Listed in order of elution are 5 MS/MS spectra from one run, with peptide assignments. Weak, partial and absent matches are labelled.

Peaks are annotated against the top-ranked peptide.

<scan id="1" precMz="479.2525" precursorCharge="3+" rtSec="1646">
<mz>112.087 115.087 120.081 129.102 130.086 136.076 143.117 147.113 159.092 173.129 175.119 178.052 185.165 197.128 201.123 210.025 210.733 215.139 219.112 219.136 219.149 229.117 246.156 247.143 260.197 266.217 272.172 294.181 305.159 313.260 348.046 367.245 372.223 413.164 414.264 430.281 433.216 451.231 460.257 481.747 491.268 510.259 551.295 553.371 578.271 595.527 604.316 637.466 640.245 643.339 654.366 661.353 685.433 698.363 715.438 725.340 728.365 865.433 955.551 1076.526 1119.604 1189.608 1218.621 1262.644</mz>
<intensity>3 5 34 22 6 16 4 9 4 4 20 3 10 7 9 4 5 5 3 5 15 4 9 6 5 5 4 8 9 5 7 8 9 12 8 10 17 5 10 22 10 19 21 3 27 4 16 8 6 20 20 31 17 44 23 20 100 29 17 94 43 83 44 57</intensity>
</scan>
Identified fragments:
m/z 175.119: y1
m/z 728.365: y8
m/z 865.433: y9
m/z 433.216: y9++
m/z 481.747: y10++
m/z 510.259: y11++
m/z 1076.526: y12
m/z 1189.608: y13
m/z 247.143: b2
m/z 219.149: a2
m/z 112.087: immonium R-NH3
m/z 120.081: immonium F
Call: FVIGGPHGD(-h2o)AGLTGR
Probability correct: 0.65
Alternative assignments: FVIGGPHGDAGLT(-h2o)GR (0.15)
Same sequence; the site is what is uncertain.

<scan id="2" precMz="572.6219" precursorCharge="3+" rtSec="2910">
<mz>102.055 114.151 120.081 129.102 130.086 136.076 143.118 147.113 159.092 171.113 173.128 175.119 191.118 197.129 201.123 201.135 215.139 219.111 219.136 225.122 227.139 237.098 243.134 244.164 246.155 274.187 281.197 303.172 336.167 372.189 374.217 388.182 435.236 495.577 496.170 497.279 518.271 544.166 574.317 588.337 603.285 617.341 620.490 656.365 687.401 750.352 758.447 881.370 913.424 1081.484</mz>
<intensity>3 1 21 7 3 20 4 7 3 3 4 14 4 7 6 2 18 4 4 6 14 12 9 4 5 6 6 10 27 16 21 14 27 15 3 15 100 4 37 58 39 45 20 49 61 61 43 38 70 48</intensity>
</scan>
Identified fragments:
m/z 175.119: y1
m/z 374.217: y3
m/z 603.285: y5
m/z 750.352: y6
m/z 913.424: y7
m/z 237.098: b2
m/z 336.167: b3
m/z 435.236: b4
m/z 518.271: b5-H2O
m/z 617.341: b6-H2O
m/z 143.118: internal AV-CO
m/z 171.113: internal AV
m/z 173.128: internal VT-CO
m/z 197.129: internal VP
m/z 201.123: internal VT
m/z 120.081: immonium F
m/z 136.076: immonium Y
Call: (fo)-HAVVTVPAYFNDAQR
Probability correct: 0.85
Alternative assignments: n/a

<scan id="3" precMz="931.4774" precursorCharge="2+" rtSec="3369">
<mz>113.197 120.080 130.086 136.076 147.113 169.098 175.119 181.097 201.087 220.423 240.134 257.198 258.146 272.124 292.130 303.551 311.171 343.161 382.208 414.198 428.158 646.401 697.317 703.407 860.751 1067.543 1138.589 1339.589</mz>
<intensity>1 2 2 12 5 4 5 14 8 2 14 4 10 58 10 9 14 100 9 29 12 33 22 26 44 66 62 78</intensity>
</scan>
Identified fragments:
m/z 147.113: y1
m/z 703.407: y7
m/z 1067.543: y11
m/z 1138.589: y12
m/z 201.087: b2
m/z 272.124: b3
m/z 343.161: b4
m/z 414.198: b5
m/z 130.086: y1-NH3
m/z 169.098: internal AP
m/z 240.134: internal AAP
m/z 311.171: internal AAAP
m/z 382.208: internal PAAAA
m/z 120.080: immonium F
m/z 136.076: immonium Y
Call: (fo)-TAAAAPAAAAGGYSGPAFAIK
Probability correct: 0.40
Alternative assignments: n/a

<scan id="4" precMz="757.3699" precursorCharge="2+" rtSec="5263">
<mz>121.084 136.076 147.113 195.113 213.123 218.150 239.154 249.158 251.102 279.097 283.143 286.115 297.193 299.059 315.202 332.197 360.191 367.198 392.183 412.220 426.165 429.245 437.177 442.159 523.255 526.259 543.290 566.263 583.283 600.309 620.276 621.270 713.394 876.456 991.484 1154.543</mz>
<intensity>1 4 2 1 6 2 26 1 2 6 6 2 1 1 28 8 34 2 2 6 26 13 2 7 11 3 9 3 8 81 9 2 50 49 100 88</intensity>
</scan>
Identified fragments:
m/z 147.113: y1
m/z 218.150: y2
m/z 315.202: y3
m/z 429.245: y4
m/z 543.290: y5
m/z 600.309: y6
m/z 713.394: y7
m/z 876.456: y8
m/z 991.484: y9
m/z 1154.543: y10
m/z 213.123: b2
m/z 360.191: b3
m/z 523.255: b4
m/z 297.193: y3-H2O
m/z 412.220: y4-NH3
m/z 526.259: y5-NH3
m/z 583.283: y6-NH3
m/z 195.113: b2-H2O
m/z 620.276: b5-H2O
m/z 332.197: a3
m/z 251.102: internal YD-CO
m/z 279.097: internal YD
m/z 286.115: internal GNN
m/z 392.183: internal DYI
m/z 426.165: internal FYD
m/z 442.159: internal YDY
m/z 136.076: immonium Y
Call: (fo)-LAFYDYIGNNPAK
Probability correct: 0.90
Alternative assignments: n/a

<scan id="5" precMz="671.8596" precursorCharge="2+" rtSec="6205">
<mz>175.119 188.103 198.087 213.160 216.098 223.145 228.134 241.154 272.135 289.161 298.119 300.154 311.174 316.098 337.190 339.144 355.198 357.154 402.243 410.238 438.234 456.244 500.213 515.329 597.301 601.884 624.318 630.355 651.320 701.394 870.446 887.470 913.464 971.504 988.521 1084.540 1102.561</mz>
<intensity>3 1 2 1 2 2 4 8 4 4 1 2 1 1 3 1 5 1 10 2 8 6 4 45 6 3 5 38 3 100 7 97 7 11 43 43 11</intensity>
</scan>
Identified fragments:
m/z 175.119: y1
m/z 289.161: y2
m/z 402.243: y3
m/z 515.329: y4
m/z 630.355: y5
m/z 701.394: y6
m/z 887.470: y7
m/z 988.521: y8
m/z 1102.561: y9
m/z 241.154: b2
m/z 355.198: b3
m/z 456.244: b4
m/z 272.135: y2-NH3
m/z 870.446: y7-NH3
m/z 223.145: b2-H2O
m/z 337.190: b3-H2O
m/z 438.234: b4-H2O
m/z 624.318: b5-H2O
m/z 213.160: a2
m/z 188.103: internal NT-CO
m/z 198.087: internal NT-H2O
m/z 216.098: internal NT
m/z 228.134: internal LN
m/z 300.154: internal ADI
Call: (fo)-VLNTWADIINR
Probability correct: 0.90
Alternative assignments: n/a

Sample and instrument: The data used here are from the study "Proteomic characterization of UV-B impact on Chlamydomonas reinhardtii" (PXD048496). Organism(s): Chlamydomonas reinhardtii. The sample: material: cells, membrane-enriched pellet; treatment: UV-B; time: 16 h; medium: High Salt Medium. Proteins were subjected to digestion with trypsin. Instrument | Q Exactive HF.